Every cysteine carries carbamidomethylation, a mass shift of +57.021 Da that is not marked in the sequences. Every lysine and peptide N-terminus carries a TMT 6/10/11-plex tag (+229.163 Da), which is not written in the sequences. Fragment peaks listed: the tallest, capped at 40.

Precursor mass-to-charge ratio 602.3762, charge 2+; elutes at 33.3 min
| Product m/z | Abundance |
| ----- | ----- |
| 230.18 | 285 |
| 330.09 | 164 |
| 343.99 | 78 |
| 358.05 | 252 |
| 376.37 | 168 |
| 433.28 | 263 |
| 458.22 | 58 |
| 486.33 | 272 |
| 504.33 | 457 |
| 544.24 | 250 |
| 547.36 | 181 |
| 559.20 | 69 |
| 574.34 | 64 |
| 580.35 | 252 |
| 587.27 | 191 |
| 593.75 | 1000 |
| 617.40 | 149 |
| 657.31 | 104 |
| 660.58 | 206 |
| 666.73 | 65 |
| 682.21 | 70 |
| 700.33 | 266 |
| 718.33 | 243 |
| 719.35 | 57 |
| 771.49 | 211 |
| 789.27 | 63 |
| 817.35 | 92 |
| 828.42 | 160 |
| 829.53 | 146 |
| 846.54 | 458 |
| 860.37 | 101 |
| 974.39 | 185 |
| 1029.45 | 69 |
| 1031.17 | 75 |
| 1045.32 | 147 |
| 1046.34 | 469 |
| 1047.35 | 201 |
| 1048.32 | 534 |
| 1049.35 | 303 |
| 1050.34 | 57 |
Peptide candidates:
- QQTIAGK (99%)
Mods: only the fixed ones
Monoisotopic mass: 1202.7389 Da
Intensity explained: 53%
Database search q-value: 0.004
Protein's organism: Mus musculus
Precursor neutral mass: 1202.738 Da
Specificity: one end was not made by the enzyme
Order taken from the database: none
Peaks accounted for:
a1 330.09
b1 358.05
y1 376.37
y2 433.28
a2 458.22
b2 or y3-H2O 486.33
y3 504.33
a3 559.20
b3 587.27
precursor-H2O++ 593.75
y4 617.40
b4-H2O 682.21
b4 700.33
y5 718.33
y5 isotope 719.35
b5 771.49
b6 828.42
y6 846.54

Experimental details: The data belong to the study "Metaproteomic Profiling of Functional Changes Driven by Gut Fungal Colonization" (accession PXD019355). The biological material was derived from Mus musculus. The proteins underwent trypsin digestion. The peptide ions were fragmented by CID; the mass spectrometer was Orbitrap Fusion Lumos. The fragment scans are low resolution (about ±0.5 m/z).